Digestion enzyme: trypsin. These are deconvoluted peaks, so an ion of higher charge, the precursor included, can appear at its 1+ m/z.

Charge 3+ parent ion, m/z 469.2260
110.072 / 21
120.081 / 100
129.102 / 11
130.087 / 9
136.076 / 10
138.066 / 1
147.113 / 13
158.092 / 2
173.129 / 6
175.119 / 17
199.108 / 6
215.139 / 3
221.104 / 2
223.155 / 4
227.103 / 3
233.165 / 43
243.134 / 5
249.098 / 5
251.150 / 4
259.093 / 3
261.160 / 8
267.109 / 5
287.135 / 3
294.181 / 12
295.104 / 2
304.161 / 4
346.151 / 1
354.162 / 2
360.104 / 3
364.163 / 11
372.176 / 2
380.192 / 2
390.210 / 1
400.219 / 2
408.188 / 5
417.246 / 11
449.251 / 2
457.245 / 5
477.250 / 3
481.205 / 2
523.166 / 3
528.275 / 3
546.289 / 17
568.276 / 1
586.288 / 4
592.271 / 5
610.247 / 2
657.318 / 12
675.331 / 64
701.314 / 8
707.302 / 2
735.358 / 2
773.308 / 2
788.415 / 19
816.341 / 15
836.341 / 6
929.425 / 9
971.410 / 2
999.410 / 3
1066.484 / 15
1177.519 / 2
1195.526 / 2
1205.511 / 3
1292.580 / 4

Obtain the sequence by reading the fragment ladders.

The precursor at m/z 469.2260, charge 3+, has a neutral mass of 1404.656 Da.

Series: y; read from: C-terminus; start: water plus a proton (19.018):
y1 147.113: +128.095 = K
y2 294.181: +147.068 = F
y3 457.245: +163.064 = Y
y4 586.288: +129.043 = E
y5 701.314: +115.026 = D
y6 816.341: +115.027 = maybe D
y7 929.425: +113.084 = L/I
y8 1066.484: +137.059 = H
y9 1195.526: +129.042 = E
y10 1292.580: +97.054 = P
Interval from the last y ion to the full peptide (MH+): 113.08 = L/I

The steps fix LPEHL(115.027 Da)DEYFK, where a mass stands for residues that they leave open. Any L could be I.

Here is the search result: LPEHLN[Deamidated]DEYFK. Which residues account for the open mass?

115.027 Da is N[Deamidated], whose residues add up to 115.027.
Total: 1404.656 Da calculated, 1404.656 Da from the precursor.

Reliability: confident
Interpreted peaks: {"imm. H": 110.072, "imm. F": 120.081, "y1-18": 129.102, "y1-17": 130.087, "imm. Y": 136.076, "y1": 147.113, "int(PE-28)": 199.108, "int(HL-28)": 223.155, "int(PE)": 227.103, "int(EH-18)": 249.098, "int(HL)": 251.150, "int(EH)": 267.109, "y2": 294.181, "int(PEH-18)": 346.151, "int(N[Deamidated]DE)": 360.104, "int(PEH)": 364.163, "int(EHL)": 380.192, "a4": 449.251, "y3": 457.245, "b4": 477.250, "int(HLN[Deamidated]D)": 481.205, "int(N[Deamidated]DEY)": 523.166, "y4-18": 568.276, "y4": 586.288, "int(PEHLN[Deamidated])": 592.271, "y5": 701.314, "int(PEHLN[Deamidated]D)": 707.302, "y6": 816.341, "y7": 929.425, "y8": 1066.484, "y9-18": 1177.519, "y9": 1195.526, "y10": 1292.580}